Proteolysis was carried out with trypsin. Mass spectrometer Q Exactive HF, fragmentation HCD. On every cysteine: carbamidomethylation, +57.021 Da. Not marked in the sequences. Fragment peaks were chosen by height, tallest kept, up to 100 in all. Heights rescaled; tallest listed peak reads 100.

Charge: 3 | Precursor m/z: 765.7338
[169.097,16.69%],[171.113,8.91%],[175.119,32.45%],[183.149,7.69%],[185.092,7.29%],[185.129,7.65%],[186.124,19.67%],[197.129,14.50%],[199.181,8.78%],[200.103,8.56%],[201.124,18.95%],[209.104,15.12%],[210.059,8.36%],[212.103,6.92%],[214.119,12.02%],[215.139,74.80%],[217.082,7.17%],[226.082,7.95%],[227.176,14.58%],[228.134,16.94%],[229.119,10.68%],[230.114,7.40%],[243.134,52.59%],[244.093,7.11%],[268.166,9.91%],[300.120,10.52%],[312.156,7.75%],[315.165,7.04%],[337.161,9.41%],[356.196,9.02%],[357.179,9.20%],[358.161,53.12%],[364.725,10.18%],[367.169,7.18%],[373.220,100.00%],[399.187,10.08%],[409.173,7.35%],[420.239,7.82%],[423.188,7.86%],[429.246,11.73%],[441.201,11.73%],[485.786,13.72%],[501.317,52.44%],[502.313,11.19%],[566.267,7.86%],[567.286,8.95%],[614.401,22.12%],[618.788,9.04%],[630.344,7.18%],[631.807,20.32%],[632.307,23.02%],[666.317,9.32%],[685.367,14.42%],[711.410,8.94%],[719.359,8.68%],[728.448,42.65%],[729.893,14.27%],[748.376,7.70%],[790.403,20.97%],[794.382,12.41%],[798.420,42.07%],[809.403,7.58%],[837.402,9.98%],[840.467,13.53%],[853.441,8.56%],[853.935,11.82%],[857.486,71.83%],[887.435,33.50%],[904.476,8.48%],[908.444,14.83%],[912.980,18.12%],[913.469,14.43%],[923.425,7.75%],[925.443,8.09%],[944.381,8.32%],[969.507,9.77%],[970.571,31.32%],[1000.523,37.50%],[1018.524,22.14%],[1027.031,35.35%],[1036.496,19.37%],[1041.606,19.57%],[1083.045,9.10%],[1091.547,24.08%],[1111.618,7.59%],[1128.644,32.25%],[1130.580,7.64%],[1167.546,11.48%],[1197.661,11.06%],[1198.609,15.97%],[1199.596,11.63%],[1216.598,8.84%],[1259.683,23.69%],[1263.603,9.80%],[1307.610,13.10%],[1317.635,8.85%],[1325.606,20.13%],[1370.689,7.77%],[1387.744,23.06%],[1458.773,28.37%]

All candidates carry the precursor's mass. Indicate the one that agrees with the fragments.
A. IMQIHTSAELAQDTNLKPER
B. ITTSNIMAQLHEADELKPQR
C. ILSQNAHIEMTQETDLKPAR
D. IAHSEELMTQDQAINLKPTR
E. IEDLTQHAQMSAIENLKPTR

The answer is E. Matching the b and y ions to the spectrum gives 4 for A, 4 for B, 4 for C, 8 for D and 29 for E.

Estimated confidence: confident
Annotation:
y1	175.12
AI internal	185.13
AQ internal	200.10
DL-CO internal	201.12
HA internal	209.10
TQ-H2O internal	212.10
a2	215.14
EN-H2O internal	226.08
NL internal	228.13
DL internal	229.12
TQ internal	230.11
b2	243.13
EN internal	244.09
QHA internal	337.16
y3-NH3	356.20
IEN internal	357.18
b3	358.16
y6++	364.73
y3	373.22
y7-H2O++	420.24
y7++	429.25
y8++	485.79
y4	501.32
y5	614.40
b11-H2O++	618.79
y11++	630.34
y12-H2O++	685.37
y6-NH3	711.41
y6	728.45
y13++	729.89
y14++	798.42
b7	837.40
y7-NH3	840.47
y15-H2O++	853.44
y15-NH3++	853.94
y7	857.49
y16-NH3++	904.48
b8	908.44
y16++	912.98
y17++	969.51
y8	970.57
y18-NH3++	1018.52
y18++	1027.03
b9	1036.50
y9	1041.61
y19-NH3++	1083.05
y19++	1091.55
y10-NH3	1111.62
y10	1128.64
b10	1167.55
y11	1259.68
b12-H2O	1307.61
b12	1325.61
y12-NH3	1370.69
y12	1387.74
y13	1458.77